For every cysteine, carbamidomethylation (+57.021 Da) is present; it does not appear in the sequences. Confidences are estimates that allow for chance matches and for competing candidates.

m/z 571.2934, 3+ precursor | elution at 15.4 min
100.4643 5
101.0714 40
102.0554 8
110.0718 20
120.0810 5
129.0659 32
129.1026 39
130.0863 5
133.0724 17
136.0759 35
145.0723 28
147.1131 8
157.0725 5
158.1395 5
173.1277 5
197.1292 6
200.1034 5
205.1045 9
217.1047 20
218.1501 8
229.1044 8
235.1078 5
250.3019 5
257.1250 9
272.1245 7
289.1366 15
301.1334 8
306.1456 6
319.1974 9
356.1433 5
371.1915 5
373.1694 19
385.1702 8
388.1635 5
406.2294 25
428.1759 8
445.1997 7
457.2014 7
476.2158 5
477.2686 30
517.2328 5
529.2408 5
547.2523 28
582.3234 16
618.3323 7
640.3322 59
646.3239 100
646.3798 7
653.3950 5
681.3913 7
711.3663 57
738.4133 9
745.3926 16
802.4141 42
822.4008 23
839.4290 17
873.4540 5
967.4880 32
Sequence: KM(+15.99)VGDVVGAQAYASTAK (confident)
Mods: oxidation on M2; Share of listed intensity explained: 74%; Cleavages seen: 12 of 16; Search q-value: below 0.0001; Taxon: Mus musculus; Stretches of unproven order: K1-D5
Assigned peaks:
100.4643 5 ?
101.0714 40 immonium Q
102.0554 8 ?
110.0718 20 ?
120.0810 5 ?
129.0659 32 int GA
129.1026 39 y1-18
130.0863 5 y1-17
133.0724 17 ?
136.0759 35 immonium Y
145.0723 28 ?
147.1131 8 y1
157.0725 5 ?
158.1395 5 ?
173.1277 5 ?
197.1292 6 ?
200.1034 5 int AQ
205.1045 9 ?
217.1047 20 ?
218.1501 8 y2
229.1044 8 ?
235.1078 5 int AY
250.3019 5 ?
257.1250 9 int GAQ
272.1245 7 int VGD
289.1366 15 ?
301.1334 8 ?
306.1456 6 int AYA
319.1974 9 y3
356.1433 5 ?
371.1915 5 int VGDV
373.1694 19 ?
385.1702 8 ?
388.1635 5 ?
406.2294 25 y4
428.1759 8 ?
445.1997 7 ?
457.2014 7 ?
476.2158 5 ?
477.2686 30 y5
517.2328 5 ?
529.2408 5 b5-18
547.2523 28 b5
582.3234 16 b6-64
618.3323 7 a6
640.3322 59 y6
646.3239 100 b6
646.3798 7 ?
653.3950 5 ?
681.3913 7 b7-64
711.3663 57 y7
738.4133 9 b8-64
745.3926 16 b7
802.4141 42 b8
822.4008 23 y8-17
839.4290 17 y8
873.4540 5 b9
967.4880 32 y10

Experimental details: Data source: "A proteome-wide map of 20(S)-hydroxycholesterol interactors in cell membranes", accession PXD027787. Taxonomy: Mus musculus. Sample conditions: strain: NIH3T3; material: cell lysate; extract: biotinylated 20(S)-hydroxycholesterol probe pulldown. Protein digestion was performed with trypsin. Fragmentation mode: HCD.